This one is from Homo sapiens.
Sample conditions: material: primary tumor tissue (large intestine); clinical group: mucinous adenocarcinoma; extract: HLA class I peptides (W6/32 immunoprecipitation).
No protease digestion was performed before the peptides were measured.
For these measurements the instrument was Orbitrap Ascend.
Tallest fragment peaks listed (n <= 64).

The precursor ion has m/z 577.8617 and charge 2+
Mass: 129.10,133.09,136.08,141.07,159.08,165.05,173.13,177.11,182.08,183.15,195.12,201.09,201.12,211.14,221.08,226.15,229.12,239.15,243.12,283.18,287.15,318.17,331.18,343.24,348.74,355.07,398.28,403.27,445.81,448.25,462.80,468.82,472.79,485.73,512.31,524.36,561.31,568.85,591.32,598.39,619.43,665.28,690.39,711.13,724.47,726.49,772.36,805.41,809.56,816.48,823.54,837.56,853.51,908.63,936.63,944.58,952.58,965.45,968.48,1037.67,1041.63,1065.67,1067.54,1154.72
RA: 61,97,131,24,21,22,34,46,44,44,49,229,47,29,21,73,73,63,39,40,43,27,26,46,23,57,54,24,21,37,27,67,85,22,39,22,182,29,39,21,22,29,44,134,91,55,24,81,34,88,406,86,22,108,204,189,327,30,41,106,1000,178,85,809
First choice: IPKGKISIVEA, probability 99%
Mods: none; Monoisotopic mass: 1153.7071 Da; Intensity explained: 56%; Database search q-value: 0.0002; Organism: Homo sapiens; Residues whose order the peaks leave open: G4-K5, I6-S7
Fragment annotation: a2 (183.15), y2-H2O (201.09), b2 (211.14), int. PKG (283.18), y3 (318.17), b9 2+ (468.82), y9 2+ (472.79), y10-H2O 2+ (512.31), b5 (524.36), precursor-H2O 2+ (568.85), b6-H2O (619.43), b7 (724.47), a8 (809.56), y8 (816.48), b8 (837.56), a9 (908.63), b9 (936.63), y9 (944.58), a10 (1037.67), y10 (1041.63), b10 (1065.67), precursor (1154.72)